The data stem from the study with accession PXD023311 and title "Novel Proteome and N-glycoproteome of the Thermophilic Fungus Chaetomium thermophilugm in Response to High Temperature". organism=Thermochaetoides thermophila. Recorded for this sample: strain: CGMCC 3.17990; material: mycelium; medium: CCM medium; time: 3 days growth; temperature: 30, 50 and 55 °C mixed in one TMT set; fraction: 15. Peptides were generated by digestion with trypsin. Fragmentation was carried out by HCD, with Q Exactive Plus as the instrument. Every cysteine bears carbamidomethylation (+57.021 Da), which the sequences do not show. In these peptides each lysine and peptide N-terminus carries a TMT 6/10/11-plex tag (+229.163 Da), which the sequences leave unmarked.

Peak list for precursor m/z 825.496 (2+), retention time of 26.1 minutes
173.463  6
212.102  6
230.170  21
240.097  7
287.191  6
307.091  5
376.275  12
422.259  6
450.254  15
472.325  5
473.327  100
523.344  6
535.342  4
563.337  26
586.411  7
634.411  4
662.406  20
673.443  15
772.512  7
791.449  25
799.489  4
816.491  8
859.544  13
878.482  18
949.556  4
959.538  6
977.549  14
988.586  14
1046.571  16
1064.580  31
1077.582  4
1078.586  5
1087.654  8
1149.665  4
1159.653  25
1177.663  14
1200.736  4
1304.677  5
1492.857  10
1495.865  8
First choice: GYLVESVSIPK (very strong, 99%)
Modifications: only the fixed ones
Calculated monoisotopic mass: 1648.9806 Da
Explained intensity: 86%
Bonds covered: 10 of 10
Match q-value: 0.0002
From protein: RRM domain-containing protein (CTHT_0034440, G0S6C7)
Location: 75-85
Neutral mass: 1648.977 Da
Order not shown by the fragments: none
Fragment ions: 473.327 (y(2)), 1064.580 (b(8)), 563.337 (b(3)), 1159.653 (b(9)-H2O), 791.449 (b(5)), 230.170 (tag ion), 662.406 (b(4)), 878.482 (b(6)), 1046.571 (b(8)-H2O), 450.254 (b(2)), 673.443 (y(4)), 977.549 (b(7)), 988.586 (y(7)), 1177.663 (b(9)), 859.544 (y(6)), 376.275 (y(1)), 816.491 (prec-H2O^2), 1087.654 (y(8)), 586.411 (y(3)), 772.512 (y(5)), 422.259 (a(2)), 287.191 (b(1)), 959.538 (b(7)-H2O), 535.342 (a(3)), 1149.665 (a(9)), 1200.736 (y(9)), 634.411 (a(4)), 949.556 (a(7))